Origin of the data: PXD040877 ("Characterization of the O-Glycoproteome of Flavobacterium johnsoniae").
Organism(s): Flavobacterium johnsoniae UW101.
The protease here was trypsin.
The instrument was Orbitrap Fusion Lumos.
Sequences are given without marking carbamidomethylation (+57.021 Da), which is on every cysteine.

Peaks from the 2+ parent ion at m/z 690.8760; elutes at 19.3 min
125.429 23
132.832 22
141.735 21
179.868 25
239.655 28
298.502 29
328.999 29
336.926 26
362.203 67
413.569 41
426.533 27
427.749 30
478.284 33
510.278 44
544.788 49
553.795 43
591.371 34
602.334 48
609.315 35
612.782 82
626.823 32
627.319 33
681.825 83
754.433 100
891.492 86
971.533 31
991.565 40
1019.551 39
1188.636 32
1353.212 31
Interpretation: RHAILYHQSQK, 0.99
Elemental formula: C61H97N21O16; Calculated monoisotopic mass: 1379.7422 Da; Matched intensity: 43%; From protein: Glucosamine-6-phosphate deaminase (nagB, A5FB65); Observed mass: 1379.737 Da; Residues whose order the peaks leave open: R1-I4, Q10-K11
Matched peaks:
362.203,y_3
478.284,b_4
510.278,b_8++
544.788,b_9-H2O++
553.795,b_9++
591.371,b_5
627.319,y_5
754.433,b_6
891.492,b_7
1019.551,b_8